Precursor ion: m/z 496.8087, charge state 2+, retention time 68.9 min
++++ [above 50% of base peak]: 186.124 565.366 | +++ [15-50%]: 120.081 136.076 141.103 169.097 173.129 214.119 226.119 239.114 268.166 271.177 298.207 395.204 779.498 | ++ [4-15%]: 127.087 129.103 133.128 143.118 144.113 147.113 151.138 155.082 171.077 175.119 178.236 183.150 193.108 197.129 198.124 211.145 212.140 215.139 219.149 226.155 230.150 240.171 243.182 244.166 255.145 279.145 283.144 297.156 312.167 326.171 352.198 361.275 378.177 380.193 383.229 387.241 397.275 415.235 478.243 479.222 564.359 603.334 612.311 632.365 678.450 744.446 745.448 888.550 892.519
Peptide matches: {"NVTLPAVFK(+4.03)": "very high"}
Chemical formula: C47H73[2H]4N11O12
Mass error: +2.4 ppm
Matched intensity: 39%
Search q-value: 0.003
Protein's organism: Homo sapiens
Stretches of unproven order: N1-V2, P5-A6
Fragment matches: 120.081 -> imm. F, 133.128 -> y1-H2O, 151.138 -> y1, 186.124 -> a2, 214.119 -> b2, 268.166 -> internal PAV, 297.156 -> b3-H2O, 298.207 -> y2, 383.229 -> internal TLPA, 397.275 -> y3, 415.235 -> internal PAVF, 565.366 -> y5, 678.450 -> y6, 779.498 -> y7

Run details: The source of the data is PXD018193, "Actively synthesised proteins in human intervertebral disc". The sample was obtained from Homo sapiens. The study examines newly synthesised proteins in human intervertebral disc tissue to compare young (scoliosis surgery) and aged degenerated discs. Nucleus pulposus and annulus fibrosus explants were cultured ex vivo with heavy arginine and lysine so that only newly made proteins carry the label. Experimental condition: material: nucleus pulposus; clinical group: adolescent idiopathic scoliosis (young, non-degenerated); treatment: ex vivo explant culture with heavy arginine and lysine in hypoxia (1% oxygen); time: 7 days; medium: arginine- and lysine-free alpha-MEM with 10% dialysed FBS, Arg6 and Lys4. The protease here was trypsin. The instrument was Orbitrap Fusion Lumos, and the fragmentation method was HCD.